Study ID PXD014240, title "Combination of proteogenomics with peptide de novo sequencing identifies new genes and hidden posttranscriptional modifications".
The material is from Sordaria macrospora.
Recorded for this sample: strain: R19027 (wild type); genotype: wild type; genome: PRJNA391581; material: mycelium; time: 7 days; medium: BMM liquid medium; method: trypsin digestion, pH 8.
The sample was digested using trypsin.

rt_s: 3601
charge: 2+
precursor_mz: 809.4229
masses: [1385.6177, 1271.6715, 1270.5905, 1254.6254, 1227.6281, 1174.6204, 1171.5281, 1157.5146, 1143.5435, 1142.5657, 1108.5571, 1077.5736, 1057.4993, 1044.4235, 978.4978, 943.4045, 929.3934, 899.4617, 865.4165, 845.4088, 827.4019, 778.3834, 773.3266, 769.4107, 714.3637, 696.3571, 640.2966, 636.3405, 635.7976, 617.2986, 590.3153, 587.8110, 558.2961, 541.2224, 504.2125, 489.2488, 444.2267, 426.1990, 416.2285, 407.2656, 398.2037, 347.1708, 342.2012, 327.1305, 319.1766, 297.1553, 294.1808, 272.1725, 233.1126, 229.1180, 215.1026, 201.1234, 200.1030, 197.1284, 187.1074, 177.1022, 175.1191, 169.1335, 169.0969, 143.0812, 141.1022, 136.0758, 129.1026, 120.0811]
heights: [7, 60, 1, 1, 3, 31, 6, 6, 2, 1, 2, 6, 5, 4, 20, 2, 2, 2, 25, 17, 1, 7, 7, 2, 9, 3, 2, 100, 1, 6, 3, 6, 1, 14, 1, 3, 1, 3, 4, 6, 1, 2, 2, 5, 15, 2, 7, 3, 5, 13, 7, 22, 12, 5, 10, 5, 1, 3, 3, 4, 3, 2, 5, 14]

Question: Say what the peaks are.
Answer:
| m/z | ion |
|---|---|
| 175.1191 | y1 |
| 272.1725 | y2 |
| 558.2961 | y5 |
| 778.3834 | y7 |
| 865.4165 | y8 |
| 978.4978 | y9 |
| 1077.5736 | y10 |
| 1174.6204 | y11 |
| 587.8110 | y11++ |
| 1271.6715 | y12 |
| 636.3405 | y12++ |
| 143.0812 | b2 |
| 200.1030 | b3 |
| 347.1708 | b4 |
| 444.2267 | b5 |
| 319.1766 | a4 |
| 416.2285 | a5 |
| 169.1335 | internal PV-CO |
| 197.1284 | internal PV |
| 201.1234 | internal IS |
| 294.1808 | internal PPV |
| 407.2656 | internal PPVI |
| 120.0811 | F immonium |
| 136.0758 | Y immonium |

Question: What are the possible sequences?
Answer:
* AAGFPPVISGYANTPR (prob. 99%)